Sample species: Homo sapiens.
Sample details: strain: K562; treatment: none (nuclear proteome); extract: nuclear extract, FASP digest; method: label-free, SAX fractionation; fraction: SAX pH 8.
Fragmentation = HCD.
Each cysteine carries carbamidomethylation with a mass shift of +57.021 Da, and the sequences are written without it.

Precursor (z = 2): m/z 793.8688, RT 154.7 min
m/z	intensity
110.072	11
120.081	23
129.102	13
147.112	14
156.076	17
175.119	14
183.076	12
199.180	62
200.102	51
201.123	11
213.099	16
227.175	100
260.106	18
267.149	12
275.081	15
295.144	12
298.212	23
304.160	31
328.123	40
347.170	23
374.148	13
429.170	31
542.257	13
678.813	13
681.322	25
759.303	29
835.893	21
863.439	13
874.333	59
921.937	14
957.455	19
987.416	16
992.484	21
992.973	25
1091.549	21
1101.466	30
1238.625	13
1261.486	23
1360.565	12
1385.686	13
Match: LLVCNIDGCLTN(+0.98)GH (confident)
Molecular formula: C65H107N19O23S2
Calculated mass: 1585.7229 Da
Error: +0.1 ppm
Protein's organism: Homo sapiens
Observed mass: 1585.723 Da
Ions assigned: 156.08 = y1 | 213.10 = y2 | 328.12 = y3 | 429.17 = y4 | 542.26 = y5 | 759.30 = y7 | 874.33 = y8 | 987.42 = y9 | 1101.47 = y10 | 1261.49 = y11 | 1360.57 = y12 | 227.18 = b2 | 199.18 = a2 | 260.11 = internal VC | 275.08 = internal CN | 374.15 = internal VCN | 110.07 = immonium H